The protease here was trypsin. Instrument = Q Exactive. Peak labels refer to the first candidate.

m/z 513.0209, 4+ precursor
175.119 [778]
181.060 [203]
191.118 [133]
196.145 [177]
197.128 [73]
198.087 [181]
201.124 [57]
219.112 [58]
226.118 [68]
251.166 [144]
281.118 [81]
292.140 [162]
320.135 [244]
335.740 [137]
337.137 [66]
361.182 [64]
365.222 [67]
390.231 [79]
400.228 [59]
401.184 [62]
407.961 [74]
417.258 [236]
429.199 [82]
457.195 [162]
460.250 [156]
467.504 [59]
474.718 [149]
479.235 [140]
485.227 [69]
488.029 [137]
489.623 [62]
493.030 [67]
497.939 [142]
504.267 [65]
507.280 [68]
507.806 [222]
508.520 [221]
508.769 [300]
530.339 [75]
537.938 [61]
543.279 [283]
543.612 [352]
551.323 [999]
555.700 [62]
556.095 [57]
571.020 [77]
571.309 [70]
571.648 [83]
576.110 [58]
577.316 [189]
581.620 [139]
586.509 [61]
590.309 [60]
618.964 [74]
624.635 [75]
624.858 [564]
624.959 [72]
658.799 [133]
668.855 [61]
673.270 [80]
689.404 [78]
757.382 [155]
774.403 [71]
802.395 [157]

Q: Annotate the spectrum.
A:
y1 +R: 175.119
y5 2+: 335.740
y8 2+ +SQE: 507.806
y9 2+ +S: 551.323
y10 2+ +F: 624.858
y14 3+: 577.316
y15 4+ +H: 467.504
b3 +(pyro)-QAH: 320.135
b4 +H: 457.195
b6 +TD: 673.270
b6 2+: 337.137
b7 2+ +K: 401.184
b8 2+ +F: 474.718
a3: 292.140
a4: 429.199
p-H2O 4+: 508.520
p-NH3 4+: 508.769

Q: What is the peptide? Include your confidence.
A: {"(pyro)-QAHHTDKFSSQELILRR": "high"}